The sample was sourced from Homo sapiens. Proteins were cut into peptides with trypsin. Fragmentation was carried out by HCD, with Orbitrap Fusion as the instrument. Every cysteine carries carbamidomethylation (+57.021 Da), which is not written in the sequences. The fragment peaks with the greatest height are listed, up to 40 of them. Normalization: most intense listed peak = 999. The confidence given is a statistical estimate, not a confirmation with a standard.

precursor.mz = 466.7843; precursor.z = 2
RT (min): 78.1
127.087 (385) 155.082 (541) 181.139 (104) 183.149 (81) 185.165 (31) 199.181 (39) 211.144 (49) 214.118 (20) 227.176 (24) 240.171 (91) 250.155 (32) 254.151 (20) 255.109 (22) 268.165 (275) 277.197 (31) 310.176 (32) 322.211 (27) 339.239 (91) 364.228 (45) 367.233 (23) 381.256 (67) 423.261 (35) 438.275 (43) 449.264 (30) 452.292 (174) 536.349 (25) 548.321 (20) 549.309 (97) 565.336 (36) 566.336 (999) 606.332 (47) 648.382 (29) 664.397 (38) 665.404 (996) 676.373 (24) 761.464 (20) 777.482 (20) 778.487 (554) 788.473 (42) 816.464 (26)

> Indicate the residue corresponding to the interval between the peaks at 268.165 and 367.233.
The separation is 99.068, consistent with valine (V) at residue mass 99.068.

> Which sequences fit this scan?
GPLVNASLR[Label:13C(6)], probability 99%

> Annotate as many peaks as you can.
127.087,a2
155.082,b2
181.139,y1
183.149,PL-CO internal
211.144,PL internal
214.118,VN internal
240.171,a3
250.155,b3-H2O
268.165,b3
277.197,y2-NH3
339.239,a4
364.228,y3-NH3
367.233,b4
381.256,y3
438.275,y8++
452.292,y4
548.321,y5-H2O
549.309,y5-NH3
566.336,y5
648.382,y6-NH3
665.404,y6
761.464,y7-NH3
778.487,y7

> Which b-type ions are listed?
b2, b3 and b4.

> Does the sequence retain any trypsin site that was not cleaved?
Missed sites: 0.